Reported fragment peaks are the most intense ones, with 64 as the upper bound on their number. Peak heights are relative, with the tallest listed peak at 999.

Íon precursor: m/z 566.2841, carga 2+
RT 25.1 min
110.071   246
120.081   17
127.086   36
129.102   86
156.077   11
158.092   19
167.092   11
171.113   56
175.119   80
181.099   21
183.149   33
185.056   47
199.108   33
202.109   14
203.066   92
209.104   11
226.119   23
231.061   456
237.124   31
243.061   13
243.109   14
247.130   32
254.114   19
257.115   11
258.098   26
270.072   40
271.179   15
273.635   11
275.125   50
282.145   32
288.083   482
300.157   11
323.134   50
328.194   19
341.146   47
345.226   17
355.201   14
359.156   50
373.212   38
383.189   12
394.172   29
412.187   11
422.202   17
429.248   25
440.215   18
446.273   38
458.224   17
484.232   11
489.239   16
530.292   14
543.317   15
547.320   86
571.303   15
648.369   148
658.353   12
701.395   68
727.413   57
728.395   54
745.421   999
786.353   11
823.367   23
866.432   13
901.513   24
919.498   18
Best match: DDGVPTTTGIR
Confidence: firm, 99%
Chemical formula: C46H78N14O19; Mass error: -2.8 ppm; Bonds covered: 8 of 10; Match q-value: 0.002; Source protein: Multicopper oxidase domain-containing protein (FQA18_08570, A0A558GBA0); Protein positions: 154-164; Species: Haloferax volcanii; Observed mass: 1130.554 Da
Explained peaks:
158.092  y1-NH3
171.113  internal-GI
175.119  y1
181.099  internal-PT-H2O
199.108  internal-PT
203.066  a2
231.061  b2
270.072  b3-H2O
271.179  y2-NH3
282.145  internal-PTT-H2O
288.083  b3
300.157  internal-PTT
328.194  y3-NH3
345.226  y3
373.212  y7++
429.248  y4-NH3
446.273  y4
458.224  internal-PTTTG
530.292  y5-NH3
547.320  y5
648.369  y6
727.413  y7-H2O
728.395  y7-NH3
745.421  y7
901.513  y9

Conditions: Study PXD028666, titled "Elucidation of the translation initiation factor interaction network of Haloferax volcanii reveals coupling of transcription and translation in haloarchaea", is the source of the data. Sample species: Haloferax volcanii. Nickel-chelating Sepharose affinity eluates dialyzed, trypsin digested, C18 desalted; nanoLC on 50 cm C18 column, Orbitrap Velos Pro, data-dependent CID or HCD MS/MS; Proteome Discoverer SEQUEST search. The sample: material: cytoplasmic extract, nickel affinity eluate; extract: His6-tag co-affinity isolation, tryptic digest. Cleaved with trypsin. Precursors were fragmented using HCD; instrument: LTQ Orbitrap Velos.